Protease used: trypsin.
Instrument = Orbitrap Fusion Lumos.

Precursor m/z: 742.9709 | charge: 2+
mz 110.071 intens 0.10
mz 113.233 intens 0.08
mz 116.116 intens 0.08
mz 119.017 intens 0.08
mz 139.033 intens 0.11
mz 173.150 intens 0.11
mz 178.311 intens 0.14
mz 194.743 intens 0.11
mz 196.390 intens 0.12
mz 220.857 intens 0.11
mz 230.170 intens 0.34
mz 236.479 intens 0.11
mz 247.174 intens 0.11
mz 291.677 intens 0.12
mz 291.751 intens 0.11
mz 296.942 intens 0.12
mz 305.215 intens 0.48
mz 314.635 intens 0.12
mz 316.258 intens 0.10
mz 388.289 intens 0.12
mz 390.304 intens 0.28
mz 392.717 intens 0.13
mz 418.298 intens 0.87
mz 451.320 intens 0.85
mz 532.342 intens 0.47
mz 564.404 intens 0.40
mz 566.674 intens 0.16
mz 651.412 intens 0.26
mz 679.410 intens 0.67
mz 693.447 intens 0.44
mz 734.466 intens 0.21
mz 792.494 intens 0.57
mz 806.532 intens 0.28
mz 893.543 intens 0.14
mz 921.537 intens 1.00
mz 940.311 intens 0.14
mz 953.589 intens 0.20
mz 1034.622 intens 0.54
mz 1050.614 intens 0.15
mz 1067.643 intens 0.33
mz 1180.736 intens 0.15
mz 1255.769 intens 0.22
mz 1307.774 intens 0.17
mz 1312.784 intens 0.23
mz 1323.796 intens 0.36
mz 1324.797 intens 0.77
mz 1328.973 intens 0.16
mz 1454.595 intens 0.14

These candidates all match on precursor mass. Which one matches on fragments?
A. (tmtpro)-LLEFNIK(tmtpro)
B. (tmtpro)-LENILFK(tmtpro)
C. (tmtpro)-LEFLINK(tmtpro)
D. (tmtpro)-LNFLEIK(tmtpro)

Pick D, (tmtpro)-LNFLEIK(tmtpro).

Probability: 99%
Assigned peaks:
921.537: b5
418.298: b1
451.320: y1
679.410: b3
792.494: b4
1034.622: b6
305.215: tag ion
532.342: b2
693.447: y3
564.404: y2
1067.643: y6
390.304: a1
806.532: y4
651.412: a3
1050.614: y6-NH3
893.543: a5